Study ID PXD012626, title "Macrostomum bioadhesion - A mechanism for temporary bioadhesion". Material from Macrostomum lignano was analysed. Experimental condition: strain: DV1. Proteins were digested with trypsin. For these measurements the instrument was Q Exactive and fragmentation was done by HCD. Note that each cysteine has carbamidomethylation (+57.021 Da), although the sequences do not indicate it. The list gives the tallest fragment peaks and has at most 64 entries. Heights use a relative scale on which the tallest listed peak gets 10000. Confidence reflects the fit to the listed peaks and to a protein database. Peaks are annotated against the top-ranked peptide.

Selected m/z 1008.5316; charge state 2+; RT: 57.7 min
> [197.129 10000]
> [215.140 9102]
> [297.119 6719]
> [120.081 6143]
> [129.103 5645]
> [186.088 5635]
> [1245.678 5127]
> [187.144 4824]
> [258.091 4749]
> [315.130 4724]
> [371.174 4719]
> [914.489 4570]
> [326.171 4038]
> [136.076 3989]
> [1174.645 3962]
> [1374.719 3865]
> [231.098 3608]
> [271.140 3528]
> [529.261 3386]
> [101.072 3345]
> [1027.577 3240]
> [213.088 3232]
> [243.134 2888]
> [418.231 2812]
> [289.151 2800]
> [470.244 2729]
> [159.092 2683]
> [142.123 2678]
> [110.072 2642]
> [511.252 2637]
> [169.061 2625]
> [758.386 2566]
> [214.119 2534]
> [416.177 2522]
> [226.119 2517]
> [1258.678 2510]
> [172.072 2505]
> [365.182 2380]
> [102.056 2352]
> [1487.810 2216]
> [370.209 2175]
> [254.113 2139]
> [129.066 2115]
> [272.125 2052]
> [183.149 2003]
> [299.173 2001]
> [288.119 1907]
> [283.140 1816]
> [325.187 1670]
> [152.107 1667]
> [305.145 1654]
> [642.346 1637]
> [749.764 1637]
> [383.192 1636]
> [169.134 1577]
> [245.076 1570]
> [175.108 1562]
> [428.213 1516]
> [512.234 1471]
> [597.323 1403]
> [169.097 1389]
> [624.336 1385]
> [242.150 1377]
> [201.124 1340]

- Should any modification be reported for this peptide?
  None.

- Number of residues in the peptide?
  Residue count: 18.

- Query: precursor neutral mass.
  2015.049 Da, calculated as (m/z − 1.00728) × 2.

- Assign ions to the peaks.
  197.129 → b2-H2O
215.140 → b2
297.119 → internal-EGQ-H2O
120.081 → immonium F
186.088 → internal-GQ
1245.678 → y11
187.144 → a2
258.091 → internal-PC
315.130 → internal-EGQ
371.174 → internal-PCI
914.489 → y8
326.171 → b3-H2O
1174.645 → y10
1374.719 → y12
231.098 → internal-TE
271.140 → y3-H2O
529.261 → b5
101.072 → immonium Q
1027.577 → y9
213.088 → internal-TE-H2O
243.134 → internal-LE
289.151 → y3
470.244 → internal-PCIV
511.252 → b5-H2O
758.386 → y7
214.119 → internal-VN
416.177 → internal-TEGQ
1258.678 → b11
172.072 → internal-NG
102.056 → immonium E
1487.810 → y13
370.209 → y4-H2O
272.125 → y3-NH3
299.173 → internal-GQL
288.119 → internal-TEG
642.346 → b6
383.192 → b4-H2O
175.108 → y2
428.213 → internal-EGQL
512.234 → b5-NH3
624.336 → b6-H2O
242.150 → internal-QL

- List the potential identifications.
  LTEGQLEAFLRPCIVNGV, confident, 99%